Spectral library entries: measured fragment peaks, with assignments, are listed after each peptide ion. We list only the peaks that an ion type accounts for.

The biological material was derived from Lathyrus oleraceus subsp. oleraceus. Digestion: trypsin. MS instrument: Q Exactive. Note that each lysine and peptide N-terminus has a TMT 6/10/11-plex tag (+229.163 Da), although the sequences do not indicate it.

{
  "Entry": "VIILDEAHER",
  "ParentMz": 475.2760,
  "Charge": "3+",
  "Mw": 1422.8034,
  "mz": [110.0716, 112.0871, 158.0923, 175.1190, 230.1702, 287.1353, 301.2437, 304.1614, 312.1490, 320.1349, 329.2385, 338.1443, 414.3269, 424.1937, 441.2212, 442.3228, 453.1738, 495.2311, 512.2579, 527.4115, 555.4067, 623.2889, 641.3001, 668.4911, 756.3287, 869.4104],
  "height": [30, 4, 6, 24, 100, 2, 22, 9, 2, 4, 64, 2, 13, 3, 17, 71, 3, 2, 14, 3, 26, 3, 8, 3, 11, 4],
  "assignment": ["imm H", "imm R-NH3", "y1-NH3", "y1", "intact tag", "y2-NH3", "a1", "y2", "y5-H2O^2", "internal EAH-H2O", "b1", "internal EAH", "a2", "y3-NH3", "y3", "b2", "internal DEAH", "y4-NH3", "y4", "a3", "b3", "y5-H2O", "y5", "b4", "y6", "y7"]
}
Conf.: 0.95
Also possible: VLILDEAHER [0.05]

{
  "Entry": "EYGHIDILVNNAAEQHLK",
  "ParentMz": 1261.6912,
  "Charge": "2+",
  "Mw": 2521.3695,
  "mz": [110.0715, 167.0927, 195.0874, 223.1556, 229.0930, 230.1701, 251.1499, 266.1247, 300.1300, 331.2177, 342.2021, 358.1510, 359.2125, 366.1766, 371.1666, 376.2754, 379.2078, 395.1670, 423.1985, 466.2041, 489.3597, 494.2811, 508.2499, 522.2762, 551.3032, 579.2970, 626.4186, 688.3616, 692.3746, 716.3563, 736.4673, 737.4498, 754.4770, 801.4418, 829.4397, 883.5215, 926.4579, 944.4672, 954.5552, 1025.5953, 1029.5587, 1057.5519, 1139.6360, 1142.6428, 1170.6354, 1253.6841, 1269.6998, 1352.7468, 1465.8348, 1497.7791, 1498.7948, 1568.8319, 1578.9094, 1768.9015],
  "height": [19, 1, 5, 4, 2, 47, 5, 2, 3, 17, 2, 5, 38, 3, 1, 37, 1, 2, 4, 2, 32, 12, 1, 22, 2, 39, 25, 42, 1, 54, 3, 10, 9, 7, 16, 5, 4, 100, 8, 3, 11, 33, 3, 2, 21, 7, 5, 5, 4, 2, 2, 11, 3, 2],
  "assignment": ["imm H", "internal GH-CO", "internal GH", "internal HI-CO", "internal NN", "intact tag", "internal HI", "internal QH", "internal NNA", "a1", "internal IDI", "internal YGH", "b1", "internal HID", "internal NNAA", "y1", "internal QHL", "internal EQH", "internal GHID", "internal AEQH", "y2", "a2", "internal EQHL", "b2", "a3", "b3", "y3", "a4", "b10^2", "b4", "y4-H2O", "y4-NH3", "y4", "a5", "b5", "y5", "b6-H2O", "b6", "y6", "y7", "a7", "b7", "y8", "a8", "b8", "y9", "b9", "y10", "y11", "b11", "b11 M+1", "b12", "y12", "b14"]
}
Conf.: 0.99

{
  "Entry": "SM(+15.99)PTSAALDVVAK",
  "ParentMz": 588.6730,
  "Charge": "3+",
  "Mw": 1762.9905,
  "mz": [159.0762, 171.1129, 185.1283, 187.1075, 215.1024, 229.1181, 230.1699, 289.2072, 300.1552, 317.2020, 376.2751, 400.2392, 446.2264, 447.3125, 464.2375, 528.3707, 546.3810, 598.3380, 634.3393, 644.3323, 645.4499, 662.3361, 685.3713, 731.3594, 749.3719, 756.4090, 760.4755, 792.4119, 802.3947, 820.4070, 827.4459, 891.4449, 1055.5569, 1119.5555],
  "height": [4, 5, 6, 8, 4, 5, 49, 3, 8, 10, 61, 9, 3, 100, 35, 3, 69, 4, 12, 18, 12, 43, 8, 43, 13, 16, 17, 8, 36, 39, 17, 38, 29, 13],
  "assignment": ["internal SA", "internal VA", "internal AL", "internal DV-CO", "internal DV", "internal LD", "intact tag", "a1", "internal ALD", "b1", "y1", "b2-CH4SO", "b2-H2O", "y2", "b2", "y3-H2O", "y3", "b4-CH4SO", "a4", "b4-H2O", "y4", "b4", "b5-CH4SO", "b5-H2O", "b5", "b6-CH4SO", "y5", "a6", "b6-H2O", "b6", "b7-CH4SO", "b7", "b9-CH4SO", "b9"]
}
Conf.: 0.99

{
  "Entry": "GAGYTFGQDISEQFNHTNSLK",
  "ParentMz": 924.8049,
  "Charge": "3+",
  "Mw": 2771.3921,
  "mz": [110.0716, 120.0809, 230.1701, 301.1135, 376.2741, 415.2502, 489.3596, 550.3198, 576.3917, 578.3159, 651.3682, 679.3627, 690.4334, 791.4843, 826.4276, 883.4602, 1126.5405],
  "height": [39, 22, 100, 11, 54, 15, 16, 17, 17, 30, 17, 36, 16, 19, 14, 16, 73],
  "assignment": ["imm H", "imm F", "intact tag", "internal GQD", "y1", "b3", "y2", "a4", "y3", "b4", "a5", "b5", "y4", "y5", "b6", "b7", "b9"]
}
Conf.: 0.98